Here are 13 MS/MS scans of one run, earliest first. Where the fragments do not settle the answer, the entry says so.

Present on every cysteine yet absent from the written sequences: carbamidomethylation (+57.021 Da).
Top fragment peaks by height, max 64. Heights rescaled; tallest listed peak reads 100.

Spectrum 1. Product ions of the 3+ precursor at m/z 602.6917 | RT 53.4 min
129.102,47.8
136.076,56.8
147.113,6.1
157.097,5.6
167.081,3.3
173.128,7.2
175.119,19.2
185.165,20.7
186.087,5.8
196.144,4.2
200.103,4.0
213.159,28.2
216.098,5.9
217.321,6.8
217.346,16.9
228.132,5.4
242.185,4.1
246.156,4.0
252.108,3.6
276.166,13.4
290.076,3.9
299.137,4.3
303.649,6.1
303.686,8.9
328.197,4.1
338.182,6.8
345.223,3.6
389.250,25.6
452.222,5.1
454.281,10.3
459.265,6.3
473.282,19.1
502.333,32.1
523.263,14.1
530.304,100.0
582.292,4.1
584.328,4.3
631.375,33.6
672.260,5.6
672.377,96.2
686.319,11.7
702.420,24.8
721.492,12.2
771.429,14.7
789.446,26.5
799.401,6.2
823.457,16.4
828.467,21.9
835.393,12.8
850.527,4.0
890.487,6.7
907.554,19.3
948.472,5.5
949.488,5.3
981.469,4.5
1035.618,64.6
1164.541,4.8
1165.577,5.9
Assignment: VLLKPAVEGAGVAAGGAVRA [almost certain]
Explained intensity: 52% | Bond coverage: 11 of 19 | Precursor neutral mass: 1805.053 Da | Order not shown by the fragments: V1-L2, L3-V7, G16-A17, R19-A20
Assigned peaks:
m/z 246.16: y(2) +RA
m/z 345.22: y(3) +V
m/z 473.28: y(5) +GA
m/z 530.30: y(6) +G
m/z 672.38: y(8) +AA
m/z 828.47: y(10) +GV
m/z 213.16: b(2) +VL
m/z 721.49: b(7)
m/z 850.53: b(8) +E
m/z 907.55: b(9) +G
m/z 454.28: b(9)(2+)
m/z 1035.62: b(11) +AG
m/z 328.20: y(3)-NH3
m/z 185.17: a(2)
m/z 129.10: int GV-CO
m/z 157.10: int GV
m/z 186.09: int GAG
m/z 200.10: int AAG
m/z 228.13: int AGV
m/z 242.19: int LK

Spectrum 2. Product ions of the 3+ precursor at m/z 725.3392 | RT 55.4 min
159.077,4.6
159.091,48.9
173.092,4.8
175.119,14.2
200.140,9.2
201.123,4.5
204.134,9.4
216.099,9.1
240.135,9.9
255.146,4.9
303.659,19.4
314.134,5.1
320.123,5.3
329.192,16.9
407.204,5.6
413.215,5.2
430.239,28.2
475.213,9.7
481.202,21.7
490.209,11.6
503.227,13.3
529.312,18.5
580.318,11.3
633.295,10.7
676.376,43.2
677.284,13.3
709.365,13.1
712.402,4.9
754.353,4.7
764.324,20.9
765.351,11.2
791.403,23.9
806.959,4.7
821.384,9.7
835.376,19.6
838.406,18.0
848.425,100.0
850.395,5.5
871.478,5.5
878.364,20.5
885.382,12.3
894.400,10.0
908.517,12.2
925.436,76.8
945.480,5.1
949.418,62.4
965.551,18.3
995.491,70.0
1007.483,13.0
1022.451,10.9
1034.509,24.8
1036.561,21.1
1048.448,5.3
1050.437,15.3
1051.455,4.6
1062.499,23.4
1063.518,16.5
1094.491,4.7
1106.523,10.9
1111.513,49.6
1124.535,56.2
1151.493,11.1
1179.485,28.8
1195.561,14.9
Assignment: YSRPEMANIWSEENKYR via the M+1 peak [almost certain]
Explained intensity: 34% | Bond coverage: 10 of 16 | Precursor neutral mass: 2172.996 Da (M+1 peak) | Order not shown by the fragments: Y1-R3, P4-E5, M6-A7, N14-Y16
Assigned peaks:
m/z 175.12: y(1) +R
m/z 580.32: y(4) +NKY
m/z 709.37: y(5) +E
m/z 838.41: y(6) +E
m/z 925.44: y(7) +S
m/z 1111.51: y(8) +W
m/z 407.20: b(3) +YSR
m/z 633.30: b(5) +PE
m/z 835.38: b(7) +MA
m/z 949.42: b(8) +N
m/z 475.21: b(8)(2+)
m/z 1062.50: b(9) +I
m/z 821.38: y(6)-NH3
m/z 1094.49: y(8)-NH3
m/z 1034.51: a(9)
m/z 159.09: immonium W

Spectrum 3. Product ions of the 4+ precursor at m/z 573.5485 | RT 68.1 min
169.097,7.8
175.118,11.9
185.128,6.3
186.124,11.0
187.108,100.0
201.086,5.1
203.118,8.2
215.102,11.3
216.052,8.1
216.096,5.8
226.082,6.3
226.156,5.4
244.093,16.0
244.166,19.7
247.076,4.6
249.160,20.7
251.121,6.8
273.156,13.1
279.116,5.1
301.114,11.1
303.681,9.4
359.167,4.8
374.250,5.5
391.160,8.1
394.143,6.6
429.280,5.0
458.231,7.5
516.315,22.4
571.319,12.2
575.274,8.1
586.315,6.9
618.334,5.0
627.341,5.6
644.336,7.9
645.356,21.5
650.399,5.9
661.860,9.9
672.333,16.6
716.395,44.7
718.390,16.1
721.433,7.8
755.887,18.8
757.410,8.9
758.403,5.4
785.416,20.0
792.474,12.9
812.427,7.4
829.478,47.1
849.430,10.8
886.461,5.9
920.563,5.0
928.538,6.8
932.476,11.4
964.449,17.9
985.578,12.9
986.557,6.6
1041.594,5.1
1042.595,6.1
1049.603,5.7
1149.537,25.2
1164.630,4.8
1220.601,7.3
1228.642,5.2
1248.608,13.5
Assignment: YINEFLGMSADEKAAYIAKR via the M+1 peak [highly likely]
Explained intensity: 15% | Bond coverage: 12 of 19 | Precursor neutral mass: 2290.165 Da (M+1 peak) | Order not shown by the fragments: Y1-F5, G7-M8, Y16-I17, A18-K19
Assigned peaks:
m/z 175.12: y(1) +R
m/z 374.25: y(3) +AK
m/z 650.40: y(5) +YI
m/z 721.43: y(6) +A
m/z 792.47: y(7) +A
m/z 920.56: y(8) +K
m/z 1049.60: y(9) +E
m/z 1164.63: y(10) +D
m/z 618.33: y(11)(2+) +A
m/z 661.86: y(12)(2+) +S
m/z 755.89: y(14)(2+) +GM
m/z 812.43: y(15)(2+) +L
m/z 249.16: a(2)

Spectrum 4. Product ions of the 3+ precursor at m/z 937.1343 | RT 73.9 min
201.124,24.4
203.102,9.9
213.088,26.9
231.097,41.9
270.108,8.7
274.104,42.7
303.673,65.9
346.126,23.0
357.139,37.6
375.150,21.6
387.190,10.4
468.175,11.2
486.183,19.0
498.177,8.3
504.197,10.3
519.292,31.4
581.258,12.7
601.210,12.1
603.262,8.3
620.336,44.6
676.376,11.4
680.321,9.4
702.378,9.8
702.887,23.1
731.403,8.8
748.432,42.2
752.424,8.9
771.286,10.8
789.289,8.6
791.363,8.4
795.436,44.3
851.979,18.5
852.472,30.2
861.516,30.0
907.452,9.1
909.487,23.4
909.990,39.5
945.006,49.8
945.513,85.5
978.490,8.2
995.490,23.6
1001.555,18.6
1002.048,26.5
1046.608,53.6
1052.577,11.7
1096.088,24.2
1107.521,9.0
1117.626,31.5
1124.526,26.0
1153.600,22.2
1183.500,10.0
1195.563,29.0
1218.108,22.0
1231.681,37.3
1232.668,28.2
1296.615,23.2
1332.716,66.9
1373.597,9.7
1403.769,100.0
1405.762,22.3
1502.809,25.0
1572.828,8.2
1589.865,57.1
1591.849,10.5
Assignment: SGETEDSTIADISVATNAGQIKTGSLSR via the M+1 peak [almost certain]
Explained intensity: 69% | Bond coverage: 18 of 27 | Precursor neutral mass: 2808.381 Da (M+1 peak) | Order not shown by the fragments: S1-E3, D6-T8, G19-Q20, G24-R28
Assigned peaks:
m/z 519.29: y(5)
m/z 620.34: y(6) +T
m/z 748.43: y(7) +K
m/z 861.52: y(8) +I
m/z 1046.61: y(10) +GQ
m/z 1117.63: y(11) +A
m/z 1231.68: y(12) +N
m/z 1332.72: y(13) +T
m/z 1403.77: y(14) +A
m/z 702.38: y(14)(2+)
m/z 1502.81: y(15) +V
m/z 1589.87: y(16) +S
m/z 795.44: y(16)(2+)
m/z 851.98: y(17)(2+) +I
m/z 909.49: y(18)(2+) +D
m/z 945.01: y(19)(2+) +A
m/z 1001.56: y(20)(2+) +I
m/z 274.10: b(3) +SGE
m/z 375.15: b(4) +T
m/z 504.20: b(5) +E
m/z 731.40: y(7)-NH3
m/z 1572.83: y(16)-NH3
m/z 357.14: b(4)-H2O
m/z 486.18: b(5)-H2O
m/z 601.21: b(6)-H2O
m/z 789.29: b(8)-H2O
m/z 201.12: int IS
m/z 203.10: int ET-CO
m/z 213.09: int ET-H2O
m/z 231.10: int ET
m/z 346.13: int TED
m/z 387.19: int ADIS
m/z 909.99: y(18)(2+) M+1
m/z 945.51: y(19)(2+) M+1
m/z 1002.05: y(20)(2+) M+1

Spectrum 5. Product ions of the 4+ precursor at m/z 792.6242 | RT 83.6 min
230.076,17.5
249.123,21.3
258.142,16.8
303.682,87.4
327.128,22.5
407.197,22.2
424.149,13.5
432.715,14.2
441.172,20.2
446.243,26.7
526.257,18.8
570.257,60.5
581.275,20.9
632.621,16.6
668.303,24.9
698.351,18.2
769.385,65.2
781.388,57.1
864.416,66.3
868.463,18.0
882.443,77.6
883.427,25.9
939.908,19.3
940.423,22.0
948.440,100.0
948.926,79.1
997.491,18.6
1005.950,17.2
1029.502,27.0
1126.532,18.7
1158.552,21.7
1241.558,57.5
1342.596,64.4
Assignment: KSMAYSLTFQNPNDNLTDEEVAKYMEK via the M+1 peak [about even]; alternatively KSMAYSLTFQNPN[Deamidated]DNLTDEEVAKYMEK [less likely]; alternatively KSMAYSLTFQNPNDN[Deamidated]LTDEEVAKYMEK [less likely]; alternatively KSMAYSLTFQN[Deamidated]PNDNLTDEEVAKYMEK [less likely]
A deamidated peptide is hard to tell from a heavier isotope of the unmodified one.
Precursor neutral mass: 3166.468 Da (M+1 peak)
Assigned peaks for the leading candidate:
m/z 407.20: y(3) +MEK
m/z 570.26: y(4) +Y
m/z 698.35: y(5) +K
m/z 769.39: y(6) +A
m/z 868.46: y(7) +V
m/z 997.49: y(8) +E
m/z 1126.53: y(9) +E
m/z 1241.56: y(10) +D
m/z 1342.60: y(11) +T
m/z 948.44: y(16)(2+)
m/z 632.62: y(16)(3+)
m/z 581.28: b(5)
m/z 668.30: b(6) +S
m/z 781.39: b(7) +L
m/z 882.44: b(8) +T
m/z 1029.50: b(9) +F
m/z 258.14: y(2)-H2O
m/z 939.91: y(16)-NH3(2+)
m/z 864.42: b(8)-H2O
m/z 432.72: b(8)-H2O(2+)
m/z 230.08: int ND
m/z 249.12: int TF
m/z 327.13: int PND
m/z 424.15: int YME
m/z 441.17: int NPND

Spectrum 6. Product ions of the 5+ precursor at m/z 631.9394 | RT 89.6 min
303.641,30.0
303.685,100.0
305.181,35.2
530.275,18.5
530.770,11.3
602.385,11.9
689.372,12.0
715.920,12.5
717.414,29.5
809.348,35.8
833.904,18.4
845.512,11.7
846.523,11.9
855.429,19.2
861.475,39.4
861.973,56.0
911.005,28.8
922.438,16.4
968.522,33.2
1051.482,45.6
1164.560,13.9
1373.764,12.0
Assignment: GLANEHTQAGIEIVGYKTQDAIKDALLSAK via the M+1 peak [highly likely]
Explained intensity: 42% | Bond coverage: 8 of 29 | Precursor neutral mass: 3154.661 Da (M+1 peak) | Order not shown by the fragments: G1-A9, G10-I13, G15-K17, T18-I22, A25-L27, S28-K30
Assigned peaks:
m/z 305.18: y(3) +SAK
m/z 602.39: y(6) +ALL
m/z 717.41: y(7) +D
m/z 845.51: y(8) +K
m/z 1373.76: y(13)
m/z 861.48: y(16)(2+) +GYK
m/z 911.01: y(17)(2+) +V
m/z 922.44: b(9)
m/z 846.52: y(8) M+1
m/z 861.97: y(16)(2+) M+1

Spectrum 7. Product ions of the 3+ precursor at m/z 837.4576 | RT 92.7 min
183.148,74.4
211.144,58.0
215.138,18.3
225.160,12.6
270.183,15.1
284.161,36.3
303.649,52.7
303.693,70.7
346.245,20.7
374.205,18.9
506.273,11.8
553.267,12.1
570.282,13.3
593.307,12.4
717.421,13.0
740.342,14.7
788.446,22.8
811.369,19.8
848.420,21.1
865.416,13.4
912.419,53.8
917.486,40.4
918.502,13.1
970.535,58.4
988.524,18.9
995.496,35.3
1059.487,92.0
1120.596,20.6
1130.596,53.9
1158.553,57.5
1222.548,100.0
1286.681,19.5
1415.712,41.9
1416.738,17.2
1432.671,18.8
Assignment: GLVDNAPSVLKEGVAAAEAEELKAK via the M+1 peak [highly likely]
Explained intensity: 33% | Bond coverage: 10 of 24 | Precursor neutral mass: 2509.351 Da (M+1 peak) | Order not shown by the fragments: G1-V3, D4-A6, P7-K11, G13-V14, E20-L22, K23-K25
Assigned peaks:
m/z 346.25: y(3) +KAK
m/z 717.42: y(6) +EEL
m/z 788.45: y(7) +A
m/z 917.49: y(8) +E
m/z 988.52: y(9) +A
m/z 1130.60: y(11) +AA
m/z 1286.68: y(13) +GV
m/z 1415.71: y(14) +E
m/z 970.54: y(19)(2+)
m/z 1120.60: y(22)(2+) +DNA
m/z 270.18: b(3) +GLV
m/z 570.28: b(6) +DNA
m/z 553.27: b(6)-NH3
m/z 284.16: int PSV

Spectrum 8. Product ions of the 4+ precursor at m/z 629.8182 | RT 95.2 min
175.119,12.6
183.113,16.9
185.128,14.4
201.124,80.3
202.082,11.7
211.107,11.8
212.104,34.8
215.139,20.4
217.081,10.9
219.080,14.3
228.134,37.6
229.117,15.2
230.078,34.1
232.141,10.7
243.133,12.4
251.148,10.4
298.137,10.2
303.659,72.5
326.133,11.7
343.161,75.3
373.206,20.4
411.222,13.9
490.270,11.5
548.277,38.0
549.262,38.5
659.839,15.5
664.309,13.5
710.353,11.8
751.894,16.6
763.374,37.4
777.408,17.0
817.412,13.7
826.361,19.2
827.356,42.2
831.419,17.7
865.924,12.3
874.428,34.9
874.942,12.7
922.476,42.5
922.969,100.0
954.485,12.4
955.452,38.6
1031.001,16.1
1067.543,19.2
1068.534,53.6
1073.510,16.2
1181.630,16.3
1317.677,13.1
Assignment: INDLTDPNMLAHLLKYDSTQ[Deamidated]GR [highly likely]
Explained intensity: 63% | Bond coverage: 15 of 21 | Precursor neutral mass: 2515.244 Da | Order not shown by the fragments: I1-N2, T5-D6, L10-A11, Y16-D17, S18-Q20
Assigned peaks:
m/z 175.12: y(1) +R
m/z 232.14: y(2) +G
m/z 549.26: y(5) +STQ[Deamidated]
m/z 827.36: y(7) +YD
m/z 955.45: y(8) +K
m/z 1068.53: y(9) +L
m/z 1181.63: y(10) +L
m/z 659.84: y(11)(2+) +H
m/z 751.89: y(13)(2+) +LA
m/z 817.41: y(14)(2+) +M
m/z 874.43: y(15)(2+) +N
m/z 922.97: y(16)(2+) +P
m/z 1031.00: y(18)(2+) +TD
m/z 228.13: b(2) +IN
m/z 343.16: b(3) +D
m/z 865.92: y(15)-NH3(2+)
m/z 211.11: b(2)-NH3
m/z 326.13: b(3)-NH3
m/z 185.13: int LA
m/z 201.12: int DL-CO
m/z 202.08: int ND-CO
m/z 212.10: int PN
m/z 215.14: int LT
m/z 217.08: int TD
m/z 229.12: int DL
m/z 230.08: int ND

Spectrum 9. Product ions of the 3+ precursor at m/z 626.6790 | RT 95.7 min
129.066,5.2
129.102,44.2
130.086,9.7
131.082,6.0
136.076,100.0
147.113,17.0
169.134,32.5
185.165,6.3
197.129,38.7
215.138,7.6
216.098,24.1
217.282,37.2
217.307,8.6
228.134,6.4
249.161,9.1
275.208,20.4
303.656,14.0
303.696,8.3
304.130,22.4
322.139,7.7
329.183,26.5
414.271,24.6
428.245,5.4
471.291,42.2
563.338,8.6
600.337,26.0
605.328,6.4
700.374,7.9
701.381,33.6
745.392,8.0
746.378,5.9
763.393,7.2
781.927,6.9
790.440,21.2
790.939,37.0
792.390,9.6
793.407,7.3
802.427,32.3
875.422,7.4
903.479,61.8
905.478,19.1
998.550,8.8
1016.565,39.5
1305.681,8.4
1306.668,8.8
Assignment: GTYITNLVLTTTQ[Deamidated]GPGIK [almost certain]
Explained intensity: 67% | Bond coverage: 10 of 17 | Precursor neutral mass: 1877.015 Da | Order not shown by the fragments: G1-Y3, I4-L7, P15-I17
Assigned peaks:
m/z 147.11: y(1) +K
m/z 414.27: y(4) +PGI
m/z 471.29: y(5) +G
m/z 600.34: y(6) +Q[Deamidated]
m/z 701.38: y(7) +T
m/z 802.43: y(8) +T
m/z 903.48: y(9) +T
m/z 1016.57: y(10) +L
m/z 322.14: b(3) +GTY
m/z 763.39: b(7)
m/z 129.10: y(1)-H2O
m/z 130.09: y(1)-NH3
m/z 998.55: y(10)-H2O
m/z 304.13: b(3)-H2O
m/z 745.39: b(7)-H2O
m/z 746.38: b(7)-NH3
m/z 131.08: a(2)
m/z 197.13: int IT-H2O
m/z 215.14: int IT
m/z 216.10: int TN
m/z 228.13: int NL
m/z 329.18: int ITN
m/z 136.08: immonium Y

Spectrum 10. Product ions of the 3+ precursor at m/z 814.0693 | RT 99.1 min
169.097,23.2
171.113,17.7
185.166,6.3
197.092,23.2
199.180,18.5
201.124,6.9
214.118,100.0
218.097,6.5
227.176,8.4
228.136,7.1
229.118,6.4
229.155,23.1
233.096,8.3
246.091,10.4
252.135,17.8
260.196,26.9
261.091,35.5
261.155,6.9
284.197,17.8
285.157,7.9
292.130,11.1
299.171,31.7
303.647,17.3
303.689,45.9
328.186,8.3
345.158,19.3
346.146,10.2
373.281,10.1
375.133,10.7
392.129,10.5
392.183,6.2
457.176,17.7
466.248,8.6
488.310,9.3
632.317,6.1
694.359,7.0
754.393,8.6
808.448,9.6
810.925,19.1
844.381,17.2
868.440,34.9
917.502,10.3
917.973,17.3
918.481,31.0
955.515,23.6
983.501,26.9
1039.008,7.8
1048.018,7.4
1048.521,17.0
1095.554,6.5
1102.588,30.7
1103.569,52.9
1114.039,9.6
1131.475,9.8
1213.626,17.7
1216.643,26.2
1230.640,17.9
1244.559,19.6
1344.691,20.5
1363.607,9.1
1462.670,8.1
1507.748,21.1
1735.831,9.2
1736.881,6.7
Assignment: VNMEMVDLYQIGETRGDDILK via the M+1 peak [almost certain]
Explained intensity: 64% | Bond coverage: 14 of 20 | Precursor neutral mass: 2439.186 Da (M+1 peak) | Order not shown by the fragments: V1-N2, G12-E13, T14-D17, L20-K21
Assigned peaks:
m/z 260.20: y(2) +LK
m/z 373.28: y(3) +I
m/z 488.31: y(4) +D
m/z 917.50: y(8)
m/z 1103.57: y(10) +GE
m/z 1216.64: y(11) +I
m/z 1344.69: y(12) +Q
m/z 1507.75: y(13) +Y
m/z 754.39: y(13)(2+)
m/z 810.93: y(14)(2+) +L
m/z 868.44: y(15)(2+) +D
m/z 917.97: y(16)(2+) +V
m/z 983.50: y(17)(2+) +M
m/z 1048.02: y(18)(2+) +E
m/z 214.12: b(2) +VN
m/z 345.16: b(3) +M
m/z 1039.01: y(18)-H2O(2+)
m/z 197.09: b(2)-NH3
m/z 457.18: b(4)-NH3
m/z 171.11: int IG
m/z 199.18: int IL-CO
m/z 201.12: int DL-CO
m/z 218.10: int NM-CO
m/z 227.18: int IL
m/z 229.12: int DL
m/z 233.10: int ME-CO
m/z 246.09: int NM
m/z 261.09: int ME
m/z 292.13: int YQ
m/z 299.17: int QIG
m/z 328.19: int VDL
m/z 375.13: int NME
m/z 392.13: int MEM
m/z 392.18: int DLY
m/z 918.48: y(16)(2+) M+1
m/z 1048.52: y(18)(2+) M+1

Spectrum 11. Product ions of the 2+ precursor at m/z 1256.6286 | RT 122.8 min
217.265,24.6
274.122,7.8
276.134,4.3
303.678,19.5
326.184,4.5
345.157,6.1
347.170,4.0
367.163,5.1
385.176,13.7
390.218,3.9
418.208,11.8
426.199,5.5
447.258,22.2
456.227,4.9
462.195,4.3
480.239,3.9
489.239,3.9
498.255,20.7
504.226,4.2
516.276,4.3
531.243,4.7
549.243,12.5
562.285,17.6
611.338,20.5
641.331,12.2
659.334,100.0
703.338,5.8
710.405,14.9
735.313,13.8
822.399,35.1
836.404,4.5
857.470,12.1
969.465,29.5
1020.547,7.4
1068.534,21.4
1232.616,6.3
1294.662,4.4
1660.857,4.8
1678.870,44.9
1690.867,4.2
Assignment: AAMAGFADVPGTEIIVFYPN[Deamidated]GGVSK [highly likely]
Explained intensity: 70% | Bond coverage: 11 of 24 | Precursor neutral mass: 2511.243 Da | Order not shown by the fragments: A1-M3, G5-F6, A7-D8, P10-I15, G21-K25
Assigned peaks:
m/z 447.26: y(5)
m/z 562.29: y(6) +N[Deamidated]
m/z 659.33: y(7) +P
m/z 822.40: y(8) +Y
m/z 969.47: y(9) +F
m/z 1068.53: y(10) +V
m/z 1678.87: y(16)
m/z 274.12: b(3) +AAM
m/z 345.16: b(4) +A
m/z 549.24: b(6) +GF
m/z 735.31: b(8) +AD
m/z 1690.87: b(17)
m/z 641.33: y(7)-H2O
m/z 1660.86: y(16)-H2O
m/z 531.24: b(6)-H2O
m/z 276.13: int AGF
m/z 347.17: int AGFA
m/z 426.20: int PN[Deamidated]GGV
m/z 498.26: int PGTEI
m/z 611.34: int PGTEII

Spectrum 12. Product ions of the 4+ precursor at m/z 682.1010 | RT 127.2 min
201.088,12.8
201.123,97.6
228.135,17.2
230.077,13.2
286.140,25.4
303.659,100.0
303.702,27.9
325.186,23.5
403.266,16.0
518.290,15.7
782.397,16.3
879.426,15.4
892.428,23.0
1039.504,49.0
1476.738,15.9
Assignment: GDLVTVAETYISPINLFSGTEN[Deamidated]GKAK [about even]
Precursor neutral mass: 2724.375 Da
Assigned peaks:
m/z 403.27: y(4)
m/z 518.29: y(5) +N[Deamidated]
m/z 892.43: y(9)
m/z 1039.50: y(10) +F
m/z 782.40: y(15)(2+)
m/z 286.14: b(3) +GDL
m/z 201.12: y(2)-NH3
m/z 228.14: int IN
m/z 325.19: int PIN

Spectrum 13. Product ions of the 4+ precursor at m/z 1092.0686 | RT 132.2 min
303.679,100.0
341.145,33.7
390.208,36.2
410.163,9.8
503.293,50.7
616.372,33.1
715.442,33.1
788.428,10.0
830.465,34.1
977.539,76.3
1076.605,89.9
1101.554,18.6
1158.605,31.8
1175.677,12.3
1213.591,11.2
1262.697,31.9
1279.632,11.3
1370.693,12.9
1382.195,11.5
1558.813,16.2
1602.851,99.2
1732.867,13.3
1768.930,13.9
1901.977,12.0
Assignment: ANVKLFDQTGKEAGEVTLNDAIFGIEPNESVVFDVIISQR via the M+2 peak [highly likely]
Explained intensity: 71% | Bond coverage: 13 of 39 | Precursor neutral mass: 4364.245 Da (M+2 peak) | Order not shown by the fragments: A1-D7, Q8-L18, N19-A21, I22-E26, P27-E29, S38-R40
Assigned peaks:
m/z 390.21: y(3) +SQR
m/z 503.29: y(4) +I
m/z 616.37: y(5) +I
m/z 715.44: y(6) +V
m/z 830.47: y(7) +D
m/z 977.54: y(8) +F
m/z 1076.61: y(9) +V
m/z 1175.68: y(10) +V
m/z 1262.70: y(11) +S
m/z 1602.85: y(14) +PNE
m/z 788.43: b(7)
m/z 1901.98: b(18)
m/z 1101.55: b(21)(2+) +NDA
m/z 341.15: int EPN

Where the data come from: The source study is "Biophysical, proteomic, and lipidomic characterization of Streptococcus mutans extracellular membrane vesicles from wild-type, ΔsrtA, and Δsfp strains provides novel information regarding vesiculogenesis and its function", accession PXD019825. Organism of origin: Streptococcus mutans serotype C. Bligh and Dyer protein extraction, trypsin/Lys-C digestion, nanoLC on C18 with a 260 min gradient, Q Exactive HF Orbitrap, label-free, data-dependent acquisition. Conditions of this sample: material: cytoplasmic membrane; medium: Terleckyj defined medium; genotype: wild type. Digest: trypsin. Data were collected on Q Exactive HF.